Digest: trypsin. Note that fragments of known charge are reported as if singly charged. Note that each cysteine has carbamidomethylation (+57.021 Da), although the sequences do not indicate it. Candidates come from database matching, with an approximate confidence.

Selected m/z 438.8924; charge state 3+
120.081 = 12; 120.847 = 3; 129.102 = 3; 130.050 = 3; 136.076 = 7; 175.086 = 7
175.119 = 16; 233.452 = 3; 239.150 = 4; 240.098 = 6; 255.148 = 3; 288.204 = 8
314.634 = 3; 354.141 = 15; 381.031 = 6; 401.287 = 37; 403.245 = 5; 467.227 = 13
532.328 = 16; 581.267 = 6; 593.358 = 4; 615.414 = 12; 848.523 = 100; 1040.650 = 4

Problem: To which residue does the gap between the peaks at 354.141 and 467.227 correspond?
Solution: Delta = 113.086; match: leucine or isoleucine (L/I) (residue mass 113.084).

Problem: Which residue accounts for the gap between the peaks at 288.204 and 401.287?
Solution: Here the gap is 113.083, a match for leucine or isoleucine (L/I) with its residue mass of 113.084.

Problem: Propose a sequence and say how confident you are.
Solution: [+42.0106]-SSHLNWM[+15.9949]IIR
Estimated probability: 90%
Other candidates: [+42.0106]-SSHLNW[+15.9949]MIIR (prob. 10%)
The site of the modification is ambiguous.

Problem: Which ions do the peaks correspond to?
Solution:
ion	m/z
b1	130.050
y1	175.119
y2	288.204
b3	354.141
y3	401.287
b4	467.227
b5	581.267

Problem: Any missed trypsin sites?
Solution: Zero.

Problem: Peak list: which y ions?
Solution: y1, y2 and y3.